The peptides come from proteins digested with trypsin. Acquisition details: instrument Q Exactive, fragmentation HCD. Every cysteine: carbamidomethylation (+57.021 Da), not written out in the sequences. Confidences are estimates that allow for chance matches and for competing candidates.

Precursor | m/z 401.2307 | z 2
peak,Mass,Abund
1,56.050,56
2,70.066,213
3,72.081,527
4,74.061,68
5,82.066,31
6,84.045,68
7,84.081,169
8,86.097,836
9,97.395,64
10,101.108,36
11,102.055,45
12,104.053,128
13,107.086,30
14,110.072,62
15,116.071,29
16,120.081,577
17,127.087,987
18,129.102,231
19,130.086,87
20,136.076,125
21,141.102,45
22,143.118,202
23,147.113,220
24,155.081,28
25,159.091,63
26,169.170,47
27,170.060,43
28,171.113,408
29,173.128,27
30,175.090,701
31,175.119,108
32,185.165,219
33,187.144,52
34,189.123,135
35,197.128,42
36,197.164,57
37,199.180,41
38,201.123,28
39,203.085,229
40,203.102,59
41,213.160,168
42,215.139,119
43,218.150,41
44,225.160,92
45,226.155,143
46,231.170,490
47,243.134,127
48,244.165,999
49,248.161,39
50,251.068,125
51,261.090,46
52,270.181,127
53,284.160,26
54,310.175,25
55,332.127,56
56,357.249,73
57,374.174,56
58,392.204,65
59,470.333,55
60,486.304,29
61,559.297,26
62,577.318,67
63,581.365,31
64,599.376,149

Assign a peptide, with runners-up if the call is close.
AMEIIPK, 0.98

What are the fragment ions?
m/z 244.165: y2
m/z 86.097: imm L/I
m/z 175.090: a2
m/z 129.102: y1-H2O
m/z 203.085: b2
m/z 147.113: y1
m/z 70.066: imm P
m/z 84.081: imm K-NH3
m/z 599.376: y5
m/z 226.155: y2-H2O
m/z 104.053: imm M
m/z 130.086: y1-NH3
m/z 357.249: y3
m/z 84.045: imm E-H2O
m/z 332.127: b3
m/z 374.174: MEI internal
m/z 470.333: y4
m/z 102.055: imm E
m/z 101.108: imm K
m/z 581.365: y5-H2O

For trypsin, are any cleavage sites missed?
None.